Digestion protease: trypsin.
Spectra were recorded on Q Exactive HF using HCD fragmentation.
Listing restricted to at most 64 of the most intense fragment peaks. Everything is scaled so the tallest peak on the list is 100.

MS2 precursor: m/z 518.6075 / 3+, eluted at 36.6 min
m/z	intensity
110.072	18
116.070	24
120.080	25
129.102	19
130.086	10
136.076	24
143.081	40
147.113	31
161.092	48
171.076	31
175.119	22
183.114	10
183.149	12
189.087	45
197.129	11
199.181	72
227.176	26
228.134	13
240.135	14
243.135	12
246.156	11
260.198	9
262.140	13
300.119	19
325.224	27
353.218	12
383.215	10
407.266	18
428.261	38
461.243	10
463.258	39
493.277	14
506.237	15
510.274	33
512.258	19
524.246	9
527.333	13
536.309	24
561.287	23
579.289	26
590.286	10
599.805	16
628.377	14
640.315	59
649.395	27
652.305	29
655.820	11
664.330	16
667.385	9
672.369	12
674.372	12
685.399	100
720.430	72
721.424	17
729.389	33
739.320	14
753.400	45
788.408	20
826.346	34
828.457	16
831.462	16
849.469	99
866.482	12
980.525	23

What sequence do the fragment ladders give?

From precursor m/z 518.6075 and charge 3+, the neutral mass comes to 1552.801 Da.

From a start of water plus a proton (19.018), the y ions read from the C-terminal end:
y1 175.119: +156.101 = R
y2 246.156: +71.037 = A
y3 383.215: +137.059 = H
y4 512.258: +129.043 = E
y5 640.315: +128.057 = Q
y6 753.400: +113.085 = L/I
y7 866.482: +113.082 = L/I
y8 980.525: +114.043 = N
Whole peptide (MH+) minus the last y ion: 573.28 = a gap, left open

Putting the steps together: <573.28>NLLQEHAR. This is not a full sequence. Each L may be isoleucine.

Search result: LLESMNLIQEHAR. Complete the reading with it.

573.28 Da is LLESM, whose residues add up to 573.283.
Total: 1552.803 Da calculated, 1552.801 Da from the precursor.

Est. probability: 99%
Assignments: y(1) = 175.119, y(2) = 246.156, y(3) = 383.215, y(4) = 512.258, y(5) = 640.315, y(6) = 753.400, y(7) = 866.482, y(8) = 980.525, y(10) 2+ = 599.805, y(11) 2+ = 664.330, b(2) = 227.176, y(11)-NH3 2+ = 655.820, a(2) = 199.181, imm. H = 110.072
Apparently also in the isolation window: STEALEFIK [z=2] - y(1) = 147.113, b(2) = 189.087, y(2) = 260.198, y(3) = 407.266, y(4) = 536.309, y(5) = 649.395, y(6) = 720.430, y(7) = 849.469